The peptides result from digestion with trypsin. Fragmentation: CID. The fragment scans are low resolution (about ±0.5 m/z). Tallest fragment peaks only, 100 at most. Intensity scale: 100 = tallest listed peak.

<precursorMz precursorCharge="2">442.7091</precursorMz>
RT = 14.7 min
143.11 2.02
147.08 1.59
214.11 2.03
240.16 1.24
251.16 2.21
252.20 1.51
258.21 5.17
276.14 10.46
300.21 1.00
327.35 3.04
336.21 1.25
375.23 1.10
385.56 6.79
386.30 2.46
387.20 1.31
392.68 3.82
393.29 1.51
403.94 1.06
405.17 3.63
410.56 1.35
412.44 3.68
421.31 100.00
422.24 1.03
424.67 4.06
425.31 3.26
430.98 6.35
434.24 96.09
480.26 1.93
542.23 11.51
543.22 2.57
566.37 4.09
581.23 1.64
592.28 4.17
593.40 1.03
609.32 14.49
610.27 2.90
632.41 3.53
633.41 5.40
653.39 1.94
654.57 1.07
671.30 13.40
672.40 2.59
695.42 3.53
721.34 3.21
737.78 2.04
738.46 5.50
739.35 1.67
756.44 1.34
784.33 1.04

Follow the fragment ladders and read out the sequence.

The precursor has m/z 442.7091 and charge 2+, which gives a neutral mass of 883.404 Da.

y series from the C-terminal end, starting value H2O + H+ (19.018):
y1 147.08: +128.06 = K/Q
y2 276.14: +129.06 = E
y3 405.17: +129.03 = E
y4 542.23: +137.06 = H
y5 671.30: +129.07 = E
Step from the last y ion to MH+: 213.11 = a gap that could be G + R, or N + V

For the b series, read from the N-terminus and start from a proton (1.007):
b2 214.11: +213.10 = a gap that could be G + R, or N + V
b4 480.26: +266.15 = a gap that could be E + H
b5 609.32: +129.06 = E
Gap from the last b ion to MH+ - H2O: 257.08 = a gap that could be A + W, or C(+57.02) + P, or E + K/Q, or R + T

Partial sequence: <213.10>EHEE(K/Q).

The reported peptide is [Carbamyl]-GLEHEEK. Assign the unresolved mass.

213.10 Da is [Carbamyl]-GL, whose residues add up to 213.111.
Peptide mass: 883.404 Da (calculated).

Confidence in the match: fairly confident, 90%
Labelled peaks: 147.08 y(1) | 276.14 y(2) | 405.17 y(3) | 542.23 y(4) | 671.30 y(5) | 392.68 y(6)²⁺ | 214.11 b(2) | 480.26 b(4) | 609.32 b(5) | 258.21 y(2)-H2O | 543.22 y(4) M+1 | 610.27 b(5) M+1 | 672.40 y(5) M+1